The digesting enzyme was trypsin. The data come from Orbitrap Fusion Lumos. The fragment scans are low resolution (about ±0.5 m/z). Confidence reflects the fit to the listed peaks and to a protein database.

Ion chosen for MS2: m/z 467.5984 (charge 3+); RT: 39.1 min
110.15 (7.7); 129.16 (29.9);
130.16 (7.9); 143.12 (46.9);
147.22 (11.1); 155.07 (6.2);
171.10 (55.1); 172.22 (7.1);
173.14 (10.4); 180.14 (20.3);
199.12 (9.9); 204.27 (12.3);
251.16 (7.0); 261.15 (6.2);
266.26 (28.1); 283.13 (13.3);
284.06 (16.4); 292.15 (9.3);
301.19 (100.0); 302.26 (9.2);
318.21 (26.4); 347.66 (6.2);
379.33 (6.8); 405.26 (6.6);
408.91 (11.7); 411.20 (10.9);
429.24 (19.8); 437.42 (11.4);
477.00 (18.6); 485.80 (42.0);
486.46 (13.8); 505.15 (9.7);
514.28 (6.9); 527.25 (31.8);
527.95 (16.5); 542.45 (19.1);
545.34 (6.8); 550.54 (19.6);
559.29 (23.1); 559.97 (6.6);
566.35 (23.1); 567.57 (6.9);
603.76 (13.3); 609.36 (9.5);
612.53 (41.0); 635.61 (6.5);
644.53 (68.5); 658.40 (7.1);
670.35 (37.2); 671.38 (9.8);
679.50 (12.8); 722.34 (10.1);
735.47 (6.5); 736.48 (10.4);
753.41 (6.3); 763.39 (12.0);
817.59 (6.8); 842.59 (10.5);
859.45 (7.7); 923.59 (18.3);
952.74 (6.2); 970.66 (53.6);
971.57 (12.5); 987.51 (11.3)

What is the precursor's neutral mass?
It comes to 1399.773 Da, via (m/z − 1.00728) × 3.

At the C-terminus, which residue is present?
K, lysine.

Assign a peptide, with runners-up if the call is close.
* IGIM[Oxidation]PGHIHKPGK (confidence 99%)

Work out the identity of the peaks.
301.19: y3, 644.53: y12^2, 171.10: b2, 970.66: y9, 143.12: a2, 485.80: y9^2, 129.16: y1-H2O, 266.26: b3-H2O, 559.29: y10^2, 566.35: y5, 429.24: y4, 283.13: y3-H2O, 679.50: y6, 971.57: y9 iso1, 204.27: y2, 408.91: y7^2, 437.42: y8^2, 147.22: y1, 411.20: y11^3 or y4-H2O, 722.34: b7, 292.15: y8^3, 110.15: imm(H)

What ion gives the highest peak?
That peak, m/z 301.19, is y3: the last 3 residues (PGK), charge 1+.